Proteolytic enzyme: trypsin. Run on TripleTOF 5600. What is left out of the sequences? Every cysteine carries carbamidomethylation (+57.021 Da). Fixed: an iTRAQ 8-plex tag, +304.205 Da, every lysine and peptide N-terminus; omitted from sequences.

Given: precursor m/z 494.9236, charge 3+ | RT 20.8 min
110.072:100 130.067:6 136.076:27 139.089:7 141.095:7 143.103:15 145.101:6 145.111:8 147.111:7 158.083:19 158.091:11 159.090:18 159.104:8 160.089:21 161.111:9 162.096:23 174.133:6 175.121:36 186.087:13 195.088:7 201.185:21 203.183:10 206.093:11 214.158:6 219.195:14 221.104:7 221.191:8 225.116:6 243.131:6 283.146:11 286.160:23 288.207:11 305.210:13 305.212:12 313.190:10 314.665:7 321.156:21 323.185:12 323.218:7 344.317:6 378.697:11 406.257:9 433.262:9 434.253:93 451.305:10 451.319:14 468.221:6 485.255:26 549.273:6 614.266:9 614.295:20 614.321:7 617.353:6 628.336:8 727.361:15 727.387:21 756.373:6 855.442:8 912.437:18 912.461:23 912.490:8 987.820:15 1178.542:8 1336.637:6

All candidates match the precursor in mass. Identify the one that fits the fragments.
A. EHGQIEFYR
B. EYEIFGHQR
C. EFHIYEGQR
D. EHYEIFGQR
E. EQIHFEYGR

Candidate A: EHGQIEFYR. b and y ion matches: 12 for A, 2 for B, 2 for C, 4 for D and 2 for E.

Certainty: 99%
Interpreted peaks: 110.072 [imm(H)] | 136.076 [imm(Y)] | 158.091 [y1-NH3] | 175.121 [y1] | 186.087 [GQ internal] | 195.088 [HG internal] | 243.131 [y3++] | 286.160 [b2++] | 305.212 [cleaved tag] | 314.665 [b3++] | 321.156 [y2-NH3] | 378.697 [b4++] | 406.257 [a1] | 434.253 [b1] | 468.221 [y3-NH3] | 485.255 [y3] | 614.295 [y4] | 628.336 [b3] | 727.387 [y5] | 855.442 [y6] | 912.461 [y7]